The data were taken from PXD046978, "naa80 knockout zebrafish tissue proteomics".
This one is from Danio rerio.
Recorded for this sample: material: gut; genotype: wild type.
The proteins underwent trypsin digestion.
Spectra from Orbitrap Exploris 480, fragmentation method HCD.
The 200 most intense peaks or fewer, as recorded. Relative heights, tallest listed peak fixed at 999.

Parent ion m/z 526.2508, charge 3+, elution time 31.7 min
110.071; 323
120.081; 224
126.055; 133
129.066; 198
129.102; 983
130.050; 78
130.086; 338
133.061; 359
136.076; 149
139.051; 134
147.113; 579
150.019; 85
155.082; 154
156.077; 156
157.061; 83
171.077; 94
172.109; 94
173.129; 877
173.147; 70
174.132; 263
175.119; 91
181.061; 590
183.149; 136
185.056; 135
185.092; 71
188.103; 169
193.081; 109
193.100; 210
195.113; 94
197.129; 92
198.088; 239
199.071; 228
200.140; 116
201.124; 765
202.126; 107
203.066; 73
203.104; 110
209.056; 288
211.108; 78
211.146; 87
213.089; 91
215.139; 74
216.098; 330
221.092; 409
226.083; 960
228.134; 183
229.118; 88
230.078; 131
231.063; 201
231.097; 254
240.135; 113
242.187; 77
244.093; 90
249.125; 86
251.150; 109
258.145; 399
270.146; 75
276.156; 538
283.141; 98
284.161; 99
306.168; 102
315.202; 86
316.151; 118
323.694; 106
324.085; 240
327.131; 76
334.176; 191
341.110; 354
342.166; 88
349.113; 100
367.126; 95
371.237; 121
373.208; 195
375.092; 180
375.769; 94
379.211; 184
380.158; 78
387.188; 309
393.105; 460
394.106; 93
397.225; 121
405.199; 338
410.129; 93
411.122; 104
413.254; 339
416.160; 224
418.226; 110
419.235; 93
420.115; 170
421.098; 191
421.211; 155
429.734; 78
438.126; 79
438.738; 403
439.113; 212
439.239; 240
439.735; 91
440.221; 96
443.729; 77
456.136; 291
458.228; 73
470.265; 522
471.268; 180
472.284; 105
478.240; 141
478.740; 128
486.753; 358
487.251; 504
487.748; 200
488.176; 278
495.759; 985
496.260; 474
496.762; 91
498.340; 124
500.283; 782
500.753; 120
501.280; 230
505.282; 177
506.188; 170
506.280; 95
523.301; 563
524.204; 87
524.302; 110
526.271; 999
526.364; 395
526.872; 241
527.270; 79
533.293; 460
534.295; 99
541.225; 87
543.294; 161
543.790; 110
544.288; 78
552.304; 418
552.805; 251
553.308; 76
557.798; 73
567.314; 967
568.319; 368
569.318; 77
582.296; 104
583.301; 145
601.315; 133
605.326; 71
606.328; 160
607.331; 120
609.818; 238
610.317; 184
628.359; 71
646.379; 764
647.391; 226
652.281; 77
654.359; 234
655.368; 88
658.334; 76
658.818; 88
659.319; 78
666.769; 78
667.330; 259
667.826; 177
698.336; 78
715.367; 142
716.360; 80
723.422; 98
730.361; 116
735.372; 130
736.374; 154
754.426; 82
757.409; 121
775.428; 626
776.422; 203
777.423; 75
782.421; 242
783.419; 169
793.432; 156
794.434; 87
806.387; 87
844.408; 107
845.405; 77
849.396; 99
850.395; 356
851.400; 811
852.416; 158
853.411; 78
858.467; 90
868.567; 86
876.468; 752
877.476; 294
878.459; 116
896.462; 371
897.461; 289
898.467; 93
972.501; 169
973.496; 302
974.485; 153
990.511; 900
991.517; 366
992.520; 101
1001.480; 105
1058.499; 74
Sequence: ENDDINTELKEEK
Conf.: very high, 99%
Mass error: +2.6 ppm
Explained intensity: 37%
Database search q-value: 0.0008
Protein: Uncharacterized protein si:ch211-14a17.10 isoform X1 (si:ch211-14a17.10, A0AC58HQF3)
Location: 1109-1121
Taxon: Danio rerio
Neutral mass: 1575.731 Da
Order not fixed by the main ion series: E1-N2
Explained peaks: y1 (147.113) | y2 (276.156) | y3 (405.199) | y3^2 (203.104) | y4 (533.293) | y5 (646.379) | y5^2 (323.694) | y6 (775.428) | y7 (876.468) | y7^2 (438.738) | y8 (990.511) | y8^2 (495.759) | y9^2 (552.304) | y10^2 (609.818) | y11^2 (667.330) | b2 (244.093) | y1-H2O (129.102) | y1-NH3 (130.086) | y2-H2O (258.145) | y3-H2O (387.188) | y6-H2O (757.409) | y6-H2O^2 (379.211) | y7-H2O (858.467) | y7-H2O^2 (429.734) | y8-H2O (972.501) | y8-NH3 (973.496) | y8-H2O^2 (486.753) | y8-NH3^2 (487.251) | y9-H2O^2 (543.294) | y11-H2O^2 (658.334) | y11-NH3^2 (658.818) | b2-H2O (226.083) | b3-H2O (341.110) | b4-H2O (456.136) | a2 (216.098) | int. INTE (458.228) | y7^2 isotope (439.239) | y8-NH3^2 isotope (487.748) | y8^2 isotope (496.260) | y8^2 2nd isotope (496.762) | y4 isotope (534.295) | y9^2 isotope (552.805) | y9^2 2nd isotope (553.308) | y10^2 isotope (610.317) | y11-NH3^2 isotope (659.319) | y11^2 isotope (667.826) | y7 isotope (877.476) | y8 isotope (991.517) | y8 2nd isotope (992.520)